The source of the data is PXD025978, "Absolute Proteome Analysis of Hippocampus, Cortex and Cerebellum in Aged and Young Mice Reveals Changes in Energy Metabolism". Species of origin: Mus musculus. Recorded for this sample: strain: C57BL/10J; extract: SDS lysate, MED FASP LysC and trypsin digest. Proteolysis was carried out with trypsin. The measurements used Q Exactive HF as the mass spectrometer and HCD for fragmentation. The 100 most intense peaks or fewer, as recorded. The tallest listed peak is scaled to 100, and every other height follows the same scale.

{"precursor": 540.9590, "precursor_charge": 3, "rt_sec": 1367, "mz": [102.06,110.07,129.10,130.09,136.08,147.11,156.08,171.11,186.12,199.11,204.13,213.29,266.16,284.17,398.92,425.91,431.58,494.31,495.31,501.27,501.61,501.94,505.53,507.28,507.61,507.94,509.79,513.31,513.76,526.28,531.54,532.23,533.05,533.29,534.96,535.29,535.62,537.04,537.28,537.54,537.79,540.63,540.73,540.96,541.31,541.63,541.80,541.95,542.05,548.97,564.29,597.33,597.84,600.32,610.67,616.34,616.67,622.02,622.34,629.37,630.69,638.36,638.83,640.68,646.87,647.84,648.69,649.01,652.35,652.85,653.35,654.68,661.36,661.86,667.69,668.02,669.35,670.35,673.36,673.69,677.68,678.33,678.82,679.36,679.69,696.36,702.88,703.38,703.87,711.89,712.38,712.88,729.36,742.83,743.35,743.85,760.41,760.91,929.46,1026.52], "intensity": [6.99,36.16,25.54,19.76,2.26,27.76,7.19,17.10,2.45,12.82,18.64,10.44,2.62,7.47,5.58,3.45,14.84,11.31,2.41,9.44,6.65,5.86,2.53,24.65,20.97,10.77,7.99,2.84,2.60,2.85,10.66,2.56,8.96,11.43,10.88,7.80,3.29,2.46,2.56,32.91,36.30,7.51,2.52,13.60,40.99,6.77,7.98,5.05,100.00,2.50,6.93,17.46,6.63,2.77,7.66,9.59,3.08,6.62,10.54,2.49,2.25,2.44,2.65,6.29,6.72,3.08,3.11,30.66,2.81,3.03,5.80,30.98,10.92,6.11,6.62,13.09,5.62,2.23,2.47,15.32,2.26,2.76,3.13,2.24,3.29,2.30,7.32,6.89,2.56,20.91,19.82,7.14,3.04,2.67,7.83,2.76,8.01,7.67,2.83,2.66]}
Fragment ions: H immonium at 110.07 | y1-H2O at 129.10 | y1-NH3 at 130.09 | Y immonium at 136.08 | y1 at 147.11 | a2 at 171.11 | b2 at 199.11 | y2-H2O at 266.16 | y2 at 284.17 | y4 at 494.31 | y4 isotope at 495.31 | y13+++ at 507.28 | y13+++ isotope at 507.61 | y13+++ 2nd isotope at 507.94 | precursor-H2O+++ at 534.96 | precursor-H2O+++ isotope at 535.29 | precursor-H2O+++ 2nd isotope at 535.62 | precursor+++ at 540.96 | b10++ at 564.29 | y10++ at 597.33 | y10++ isotope at 597.84 | y11-H2O++ at 652.35 | y11-NH3++ at 652.85 | y11++ at 661.36 | y11++ isotope at 661.86 | b12++ at 669.35 | y12-H2O++ at 702.88 | y12-H2O++ isotope at 703.38 | y12-H2O++ 2nd isotope at 703.87 | y12++ at 711.89 | y12++ isotope at 712.38 | y12++ 2nd isotope at 712.88 | b13-NH3++ at 729.36 | y13++ at 760.41 | y13++ isotope at 760.91
Top candidate: TPTQSYRHGVPLHK
Confidence: 0.99
Modifications: none
Theoretical neutral mass: 1619.8532 Da
Error: +1.2 ppm
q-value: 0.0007
Protein match: Protein FAM162A (Fam162a, Q9D6U8)
Residues: 50-63
Taxon: Mus musculus
Measured neutral mass: 1619.855 Da
Residues whose order the peaks leave open: S5-V10, P11-L12